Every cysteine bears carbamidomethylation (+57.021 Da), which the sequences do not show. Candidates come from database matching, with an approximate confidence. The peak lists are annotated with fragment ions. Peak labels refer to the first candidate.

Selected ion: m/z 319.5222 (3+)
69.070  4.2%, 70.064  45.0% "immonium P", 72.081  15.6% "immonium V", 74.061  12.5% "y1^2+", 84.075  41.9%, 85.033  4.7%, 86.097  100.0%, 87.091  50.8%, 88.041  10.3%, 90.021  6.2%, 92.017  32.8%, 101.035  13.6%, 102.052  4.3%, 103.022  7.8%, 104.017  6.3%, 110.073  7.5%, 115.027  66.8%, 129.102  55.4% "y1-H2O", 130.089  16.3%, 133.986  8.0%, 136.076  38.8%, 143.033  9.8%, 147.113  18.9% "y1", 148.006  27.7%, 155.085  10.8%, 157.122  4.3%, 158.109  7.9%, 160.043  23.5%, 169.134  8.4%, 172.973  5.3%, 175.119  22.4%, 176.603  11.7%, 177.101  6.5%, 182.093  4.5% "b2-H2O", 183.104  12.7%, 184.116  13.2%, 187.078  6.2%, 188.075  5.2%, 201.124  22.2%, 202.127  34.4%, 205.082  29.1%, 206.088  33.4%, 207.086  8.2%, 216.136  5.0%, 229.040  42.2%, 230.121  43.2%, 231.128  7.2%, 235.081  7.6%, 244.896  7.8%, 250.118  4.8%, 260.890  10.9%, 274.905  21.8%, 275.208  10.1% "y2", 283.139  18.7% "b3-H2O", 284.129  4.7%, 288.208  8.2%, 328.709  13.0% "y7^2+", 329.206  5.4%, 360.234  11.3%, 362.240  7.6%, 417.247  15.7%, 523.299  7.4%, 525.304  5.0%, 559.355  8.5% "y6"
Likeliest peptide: QATPGGAVKK, probability 90%
Molecular formula: C41H73N13O13
Calculated monoisotopic mass: 955.5451 Da
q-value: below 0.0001
Source protein: Large ribosomal subunit protein uL14 (rplN, P0A473)
Protein positions: 45-54
Observed mass: 955.545 Da
Order not fixed by the main ion series: Q1-T3, G5-V8

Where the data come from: Origin (species): Streptococcus pneumoniae TIGR4. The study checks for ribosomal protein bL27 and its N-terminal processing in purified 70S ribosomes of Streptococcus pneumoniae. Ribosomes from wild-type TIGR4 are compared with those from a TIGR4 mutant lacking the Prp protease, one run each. Recorded for this sample: strain: TIGR4; material: purified 70S ribosome; genotype: wild type; extract: in-gel trypsin digest, three gel slices. The proteins underwent trypsin digestion. Measurements were performed with Q Exactive HF as the instrument.